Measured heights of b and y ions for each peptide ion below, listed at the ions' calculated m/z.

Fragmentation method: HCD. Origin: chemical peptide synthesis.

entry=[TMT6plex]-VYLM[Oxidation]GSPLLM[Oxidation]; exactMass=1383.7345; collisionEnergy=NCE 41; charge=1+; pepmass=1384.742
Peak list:
166.053; 7 "y1" | 279.137; 7 "y2" | 329.239; 87 "b1" | 392.221; 1 "y3" | 489.274; 4 "y4" | 492.302; 100 "b2" |
605.386; 50 "b3" | 752.421; 4 "b4" | 809.443; 3 "b5" | 896.475; 3 "b6"

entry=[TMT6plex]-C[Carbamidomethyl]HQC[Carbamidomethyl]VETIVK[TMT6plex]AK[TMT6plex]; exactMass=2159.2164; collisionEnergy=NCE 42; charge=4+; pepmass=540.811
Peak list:
264.134; 15 "b2 2+" | 328.163; 96 "b3 2+" | 376.276; 60 "y1" | 390.201; 58 "b1" | 402.789; 25 "y3 2+" | 408.178; 44 "b4 2+" |
447.313; 40 "y2" | 452.323; 54 "y4 2+" | 457.712; 12 "b5 2+" | 508.865; 37 "y5 2+" | 522.234; 6 "b6 2+" | 527.260; 100 "b2" |
559.389; 62 "y6 2+" | 623.910; 71 "y7 2+" | 655.318; 24 "b3" | 673.445; 21 "y8 2+" | 753.460; 14 "y9 2+" | 804.571; 11 "y3" |
815.349; 5 "b4" | 903.639; 8 "y4"

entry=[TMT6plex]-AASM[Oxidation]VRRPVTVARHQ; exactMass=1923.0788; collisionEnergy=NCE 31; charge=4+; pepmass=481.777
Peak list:
147.076; 50 "y1" | 284.135; 17 "y2" | 339.866; 17 "b7 3+" | 454.259; 17 "y8 2+" | 459.276; 83 "b3" | 511.274; 33 "y4" |
547.658; 100 "b13 3+" | 593.344; 17 "b14 3+" | 610.342; 33 "y5" | 711.390; 17 "y6"

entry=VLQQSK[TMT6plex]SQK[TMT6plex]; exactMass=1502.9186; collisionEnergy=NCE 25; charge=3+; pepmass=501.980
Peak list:
213.160; 25 "b2" | 296.187; 2 "y3 2+" | 341.218; 16 "b3" | 376.276; 26 "y1" | 457.287; 16 "b6 2+" | 474.816; 29 "y4 2+" |
500.803; 4 "b7 2+" | 504.334; 13 "y2" | 518.332; 73 "y5 2+" | 556.309; 5 "b5" | 564.832; 6 "b8 2+" | 582.361; 100 "y6 2+" |
591.366; 44 "y3" | 646.390; 88 "y7 2+" | 702.932; 7 "y8 2+"

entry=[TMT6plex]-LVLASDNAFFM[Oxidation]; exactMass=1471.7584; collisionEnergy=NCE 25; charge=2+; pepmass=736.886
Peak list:
166.053; 45 "y1" | 313.122; 100 "y2" | 343.254; 15 "b1" | 442.323; 12 "b2" | 460.190; 14 "y3" | 555.407; 12 "b3" |
626.444; 17 "b4" | 828.503; 11 "b6" | 942.546; 15 "b7" | 1013.583; 49 "b8" | 1160.651; 70 "b9" | 1307.720; 15 "b10"

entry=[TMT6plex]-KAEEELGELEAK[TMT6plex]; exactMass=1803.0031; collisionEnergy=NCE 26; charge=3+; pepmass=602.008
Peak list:
279.676; 3 "b3 2+" | 345.223; 6 "y4 2+" | 376.276; 63 "y1" | 408.719; 18 "b5 2+" | 447.313; 98 "y2" | 465.261; 20 "b6 2+" |
493.771; 30 "b7 2+" | 558.293; 80 "b8 2+" | 576.355; 100 "y3" | 614.835; 28 "b9 2+" | 679.356; 20 "b10 2+" | 689.440; 42 "y4" |
816.430; 40 "b5" | 818.482; 8 "y5" | 875.504; 33 "y6" | 929.514; 24 "b6" | 986.536; 13 "b7" | 1115.578; 23 "b8"

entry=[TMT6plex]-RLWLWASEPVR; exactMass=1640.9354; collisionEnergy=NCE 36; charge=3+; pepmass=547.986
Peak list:
175.119; 94 "y1" | 186.124; 3 "y3 2+" | 193.639; 17 "b1 2+" | 250.181; 8 "b2 2+" | 274.187; 2 "y2" | 343.221; 22 "b3 2+" |
371.240; 82 "y3" | 386.271; 27 "b1" | 399.763; 22 "b4 2+" | 422.719; 2 "y7 2+" | 492.803; 34 "b5 2+" | 499.355; 3 "b2" |
500.283; 10 "y4" | 528.321; 35 "b6 2+" | 571.837; 35 "b7 2+" | 587.315; 59 "y5" | 636.359; 100 "b8 2+" | 658.352; 78 "y6" |
684.885; 27 "b9 2+" | 734.419; 15 "b10 2+" | 798.519; 17 "b4" | 844.431; 49 "y7" | 957.515; 9 "y8" | 984.598; 5 "b5" |
1055.635; 4 "b6" | 1142.667; 3 "b7" | 1143.595; 6 "y9" | 1256.679; 3 "y10" | 1271.710; 7 "b8"

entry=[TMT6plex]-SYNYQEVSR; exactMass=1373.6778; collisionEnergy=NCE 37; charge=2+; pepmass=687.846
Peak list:
175.119; 79 "y1" | 262.151; 19 "y2" | 317.202; 45 "b1" | 361.219; 49 "y3" | 480.266; 30 "b2" | 490.262; 11 "y4" |
594.308; 100 "b3" | 618.321; 13 "y5" | 757.372; 64 "b4" | 781.384; 23 "y6" | 885.430; 56 "b5" | 895.427; 28 "y7" |
1014.473; 96 "b6" | 1058.490; 39 "y8" | 1113.541; 20 "b7" | 1200.573; 32 "b8"

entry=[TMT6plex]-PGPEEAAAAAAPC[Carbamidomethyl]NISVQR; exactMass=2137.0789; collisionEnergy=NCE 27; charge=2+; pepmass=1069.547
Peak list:
175.119; 28 "y1" | 303.178; 11 "y2" | 384.244; 44 "b2" | 402.246; 6 "y3" | 489.278; 22 "y4" | 602.362; 11 "y5" |
610.340; 33 "b4" | 739.382; 44 "b5" | 810.419; 33 "b6" | 881.457; 39 "b7" | 952.494; 39 "b8" | 973.488; 94 "y8" |
1023.531; 39 "b9" | 1044.526; 39 "y9" | 1094.568; 56 "b10" | 1115.563; 33 "y10" | 1165.605; 100 "b11" | 1186.600; 28 "y11" |
1257.637; 17 "y12" | 1328.674; 17 "y13" | 1399.711; 22 "y14" | 1528.754; 6 "y15" | 1754.849; 11 "y17"

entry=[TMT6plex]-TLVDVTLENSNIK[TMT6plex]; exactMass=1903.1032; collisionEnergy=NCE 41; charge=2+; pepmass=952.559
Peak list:
331.218; 64 "b1" | 376.276; 49 "y1" | 444.302; 52 "b2" | 489.360; 16 "y2" | 543.370; 23 "b3" | 603.403; 9 "y3" |
658.397; 100 "b4" | 690.435; 9 "y4" | 757.466; 19 "b5" | 787.454; 3 "y12 2+" | 804.478; 9 "y5" | 858.513; 17 "b6" |
933.520; 6 "y6" | 971.597; 5 "b7" | 1046.604; 4 "y7" | 1100.640; 6 "b8" | 1147.652; 4 "y8" | 1214.683; 2 "b9" |
1246.720; 2 "y9" | 1301.715; 1 "b10" | 1361.747; 1 "y10" | 1415.758; 1 "b11"